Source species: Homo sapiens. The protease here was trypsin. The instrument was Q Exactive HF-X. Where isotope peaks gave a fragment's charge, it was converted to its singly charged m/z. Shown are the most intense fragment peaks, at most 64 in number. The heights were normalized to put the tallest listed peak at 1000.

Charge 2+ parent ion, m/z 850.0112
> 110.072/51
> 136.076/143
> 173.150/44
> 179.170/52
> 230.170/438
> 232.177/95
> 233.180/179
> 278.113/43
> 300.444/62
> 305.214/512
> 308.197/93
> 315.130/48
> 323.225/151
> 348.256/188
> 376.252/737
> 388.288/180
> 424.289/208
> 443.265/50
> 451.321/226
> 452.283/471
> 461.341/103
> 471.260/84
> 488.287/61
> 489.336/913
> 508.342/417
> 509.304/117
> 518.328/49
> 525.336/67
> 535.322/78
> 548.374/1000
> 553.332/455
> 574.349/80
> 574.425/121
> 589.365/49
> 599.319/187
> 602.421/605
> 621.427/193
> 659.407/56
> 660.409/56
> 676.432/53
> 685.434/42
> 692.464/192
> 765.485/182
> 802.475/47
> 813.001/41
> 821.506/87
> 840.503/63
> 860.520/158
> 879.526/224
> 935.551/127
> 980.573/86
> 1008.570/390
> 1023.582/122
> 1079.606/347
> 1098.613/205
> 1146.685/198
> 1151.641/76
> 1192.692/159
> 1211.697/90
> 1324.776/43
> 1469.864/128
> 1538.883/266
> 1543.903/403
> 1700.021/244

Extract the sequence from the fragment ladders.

Given a precursor m/z of 850.0112 and a charge of 2+, the neutral mass equals 1698.008 Da.

Starting from water plus a proton (19.018), the y series reads from the C-terminus:
y1 451.321: +432.303 = K(+304.21)
y2 548.374: +97.053 = P
y3 676.432: +128.058 = Q
y? 1146.685: +470.253 = an unresolved gap
Last y ion to whole peptide (MH+): 552.33 = a gap that fits F + T, after taking off the terminal +304.21 (order open)

b series, N-terminal end first, starting from the mass of a proton (1.007):
b1 452.283: +451.276 = F with the terminal +304.21
b2 553.332: +101.049 = T
b? 860.520: +307.188 = an unresolved gap
b? 1023.582: +163.062 = Y
b? 1151.641: +128.059 = Q
End of the b ladder to MH+ - H2O: 529.36 = a gap that fits K(+304.21) + P (order open)

That gives [TMTpro]-FT[gap 307.188]YQPK[TMTpro]; these steps do not settle the rest.

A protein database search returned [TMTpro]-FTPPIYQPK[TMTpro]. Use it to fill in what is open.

The gap of 307.188 is PPI, calculated 307.190.
The whole peptide comes to 1698.000 Da, against 1698.008 measured.

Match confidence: confident, 99%
Annotated peaks: 548.374: y2; 305.214: cleaved tag; 452.283: b1; 553.332: b2; 451.321: y1; 424.289: a1; 1146.685: y7; 599.319: int. PPIYQ; 860.520: b5; 136.076: immonium Y; 935.551: y5-17; 1023.582: b6; 308.197: int. PPI; 471.260: int. PPIY; 535.322: b2-18; 1151.641: b7; 525.336: a2; 659.407: y3-17; 676.432: y3